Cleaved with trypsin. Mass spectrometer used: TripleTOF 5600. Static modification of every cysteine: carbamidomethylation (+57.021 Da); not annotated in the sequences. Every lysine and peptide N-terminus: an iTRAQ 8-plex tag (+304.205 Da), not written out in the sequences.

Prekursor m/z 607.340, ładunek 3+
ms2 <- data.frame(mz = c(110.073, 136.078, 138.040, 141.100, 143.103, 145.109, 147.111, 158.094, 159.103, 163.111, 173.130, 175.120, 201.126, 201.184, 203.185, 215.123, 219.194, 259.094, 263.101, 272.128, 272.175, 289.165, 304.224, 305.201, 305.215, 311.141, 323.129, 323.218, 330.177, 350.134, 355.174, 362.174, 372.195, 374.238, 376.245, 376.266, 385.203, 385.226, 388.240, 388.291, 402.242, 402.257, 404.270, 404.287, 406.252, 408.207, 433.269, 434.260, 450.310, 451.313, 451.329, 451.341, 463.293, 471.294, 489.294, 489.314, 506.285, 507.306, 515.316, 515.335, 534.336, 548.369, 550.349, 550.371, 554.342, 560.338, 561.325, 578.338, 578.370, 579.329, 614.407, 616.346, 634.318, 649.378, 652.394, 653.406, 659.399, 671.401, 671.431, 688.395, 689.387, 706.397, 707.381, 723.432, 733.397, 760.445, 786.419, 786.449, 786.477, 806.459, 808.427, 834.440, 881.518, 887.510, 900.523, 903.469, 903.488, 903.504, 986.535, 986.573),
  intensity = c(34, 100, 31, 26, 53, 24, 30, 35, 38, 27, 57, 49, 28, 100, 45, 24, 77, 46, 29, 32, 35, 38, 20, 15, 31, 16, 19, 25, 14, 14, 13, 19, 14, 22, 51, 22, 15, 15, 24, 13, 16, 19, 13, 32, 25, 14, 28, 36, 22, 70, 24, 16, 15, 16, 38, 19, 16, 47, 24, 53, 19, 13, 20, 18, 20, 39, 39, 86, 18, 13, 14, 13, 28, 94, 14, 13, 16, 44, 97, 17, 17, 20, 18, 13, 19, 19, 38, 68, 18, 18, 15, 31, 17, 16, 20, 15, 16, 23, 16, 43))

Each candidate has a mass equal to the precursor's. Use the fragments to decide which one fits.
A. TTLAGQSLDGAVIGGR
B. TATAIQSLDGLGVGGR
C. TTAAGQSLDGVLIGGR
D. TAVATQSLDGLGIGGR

Candidate C. Matched ions (b and y): 4 for A, 4 for B, 12 for C and 3 for D.

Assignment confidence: near certain, 99%
Peak labels: y1 175.120, y3 289.165, y4 402.242, y5 515.335, y6 614.407, y7 671.431, y8 786.449, y10 986.573, b2 507.306, b3 578.338, b4 649.378, b5 706.397, y1-NH3 158.094, y4-NH3 385.226, y9-H2O 881.518, b2-H2O 489.294, b3-H2O 560.338, b5-H2O 688.395, b7-H2O 903.488, a3 550.349, DGV internal 272.128, tag ion 305.215